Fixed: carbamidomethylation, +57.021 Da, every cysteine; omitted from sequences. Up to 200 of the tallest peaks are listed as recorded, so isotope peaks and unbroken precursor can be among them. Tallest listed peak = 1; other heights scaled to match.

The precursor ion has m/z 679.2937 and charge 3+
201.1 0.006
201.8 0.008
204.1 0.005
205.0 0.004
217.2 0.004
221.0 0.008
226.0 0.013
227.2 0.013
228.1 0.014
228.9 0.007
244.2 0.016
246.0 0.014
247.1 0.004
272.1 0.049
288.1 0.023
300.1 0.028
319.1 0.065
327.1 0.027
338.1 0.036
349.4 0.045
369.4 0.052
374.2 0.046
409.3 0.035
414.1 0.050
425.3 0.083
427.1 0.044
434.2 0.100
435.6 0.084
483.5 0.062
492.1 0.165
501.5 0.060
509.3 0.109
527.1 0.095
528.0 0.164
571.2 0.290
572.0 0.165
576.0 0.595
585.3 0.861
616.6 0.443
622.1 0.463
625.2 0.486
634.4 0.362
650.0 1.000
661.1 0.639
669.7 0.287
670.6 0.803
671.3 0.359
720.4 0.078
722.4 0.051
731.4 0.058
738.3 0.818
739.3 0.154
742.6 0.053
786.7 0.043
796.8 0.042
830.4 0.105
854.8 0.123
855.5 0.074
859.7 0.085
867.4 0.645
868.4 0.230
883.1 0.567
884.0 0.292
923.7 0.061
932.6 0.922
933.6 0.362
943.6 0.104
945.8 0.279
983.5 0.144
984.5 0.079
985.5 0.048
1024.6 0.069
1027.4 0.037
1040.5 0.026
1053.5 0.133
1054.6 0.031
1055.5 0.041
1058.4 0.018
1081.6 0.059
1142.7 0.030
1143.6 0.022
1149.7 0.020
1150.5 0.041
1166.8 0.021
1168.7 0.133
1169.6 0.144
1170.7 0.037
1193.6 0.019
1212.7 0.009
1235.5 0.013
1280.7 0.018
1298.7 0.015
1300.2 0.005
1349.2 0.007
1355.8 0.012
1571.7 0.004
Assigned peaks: 319.1 is y3, 738.3 is y7, 867.4 is y8, 434.2 is y8++, 1053.5 is y9, 527.1 is y9++, 854.8 is y14++, 883.1 is y15++, 932.6 is y16++, 622.1 is y16+++, 272.1 is b3, 435.6 is b8++, 983.5 is b9, 492.1 is b9++, 1169.6 is b10, 585.3 is b10++, 650.0 is b11++, 859.7 is b15++, 945.8 is b17++, 720.4 is y7-H2O, 483.5 is b9-H2O++, 739.3 is y7 iso1, 868.4 is y8 iso1, 984.5 is b9 iso1, 1054.6 is y9 iso1, 1170.7 is b10 iso1
Proposed sequence: TAVGPHCM[Oxidation]LWEGSQM[Oxidation]GDK (0.98)
Modified residues: oxidation on M8 and oxidation on M15; Molecular formula: C84H130N24O29S3; Precursor error: -0.2 ppm; Share of listed intensity explained: 51%; Cleavages seen: 9 of 17; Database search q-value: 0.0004; Order not shown by the fragments: T1-A2, P5-M8, G12-M15, G16-D17

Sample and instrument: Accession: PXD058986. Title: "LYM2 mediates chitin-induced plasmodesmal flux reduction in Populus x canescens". This one is from Populus tremula x Populus alba. Sample conditions: strain: INRA 717-1B4; material: leaf; extract: chitin bead affinity pull-down, SDS-PAGE gel slice in-gel tryptic digest. For digestion, trypsin was used. Measurements were performed with LTQ Orbitrap Velos as the instrument. Fragment m/z values are accurate only to about 0.5.